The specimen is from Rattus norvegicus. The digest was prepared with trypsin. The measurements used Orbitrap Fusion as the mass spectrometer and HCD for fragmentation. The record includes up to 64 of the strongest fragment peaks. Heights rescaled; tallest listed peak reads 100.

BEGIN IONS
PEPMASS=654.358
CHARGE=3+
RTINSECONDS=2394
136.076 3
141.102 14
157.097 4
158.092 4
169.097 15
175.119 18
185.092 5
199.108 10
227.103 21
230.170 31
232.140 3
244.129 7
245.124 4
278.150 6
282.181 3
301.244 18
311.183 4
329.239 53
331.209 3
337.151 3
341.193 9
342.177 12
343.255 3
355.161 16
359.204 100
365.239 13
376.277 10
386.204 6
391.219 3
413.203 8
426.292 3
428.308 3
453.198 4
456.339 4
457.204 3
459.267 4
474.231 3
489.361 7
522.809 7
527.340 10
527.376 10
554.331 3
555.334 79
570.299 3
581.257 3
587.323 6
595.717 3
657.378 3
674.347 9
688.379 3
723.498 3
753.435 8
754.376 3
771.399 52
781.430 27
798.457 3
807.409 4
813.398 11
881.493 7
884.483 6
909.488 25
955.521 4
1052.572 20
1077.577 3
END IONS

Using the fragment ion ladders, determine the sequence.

Since the precursor at m/z 654.358 has charge 3+, its neutral mass is 1960.052 Da.

Take water plus a proton (19.018) as the start and read the y series from the C-terminus:
y1 175.119: +156.101 = R
y3 359.204: +184.085 = a mass that would fit P + S
y4 474.231: +115.027 = D
y6 674.347: +200.116 = a mass that would fit L/I + S, or T + V
y7 771.399: +97.052 = P
y8 884.483: +113.084 = L/I
y9 955.521: +71.038 = A
y10 1052.572: +97.051 = P
Taking the last y ion from MH+ leaves 908.49 = a gap that this step does not resolve

b series (read from the N-terminus; start 1.007, a proton):
b1 329.239: +328.232 = V with the terminal +229.16
b2 426.292: +97.053 = P
b3 555.334: +129.042 = E
b5 781.430: +226.096 = a mass that would fit E + P
b6 909.488: +128.058 = Q
b8 1077.577: +168.089 = a mass that would fit A + P

From these steps alone: (+229.16)-VPE(226.096 Da)QPALP(200.116 Da)D(184.085 Da)R. L = Leu or Ile.

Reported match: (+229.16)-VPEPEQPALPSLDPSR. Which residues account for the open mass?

The gap of 226.096 is PE, calculated 226.095.
The gap of 200.116 is SL, calculated 200.116.
The gap of 184.085 is PS, calculated 184.085.
The whole peptide comes to 1960.047 Da, against 1960.052 measured.

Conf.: almost certain, 99%
Ions assigned:
175.119,y1 +R
359.204,y3 +PS
474.231,y4 +D
674.347,y6 +SL
771.399,y7 +P
386.204,y7++
884.483,y8 +L
955.521,y9 +A
1052.572,y10 +P
329.239,b1 +(+229.16)-V
426.292,b2 +P
555.334,b3 +E
781.430,b5 +PE
909.488,b6 +Q
1077.577,b8 +PA
158.092,y1-NH3
245.124,y2-NH3
341.193,y3-H2O
342.177,y3-NH3
457.204,y4-NH3
754.376,y7-NH3
301.244,a1
527.340,a3
753.435,a5
881.493,a6
141.102,int(PA-CO)
157.097,int(PS-CO)
169.097,int(PA)
185.092,int(PS)
199.108,int(PE-CO)
227.103,int(PE)
282.181,int(PAL)
337.151,int(PEQ-H2O)
355.161,int(PEQ)
413.203,int(PSLD)
453.198,int(PEPE)
581.257,int(PEPEQ)
230.170,intact tag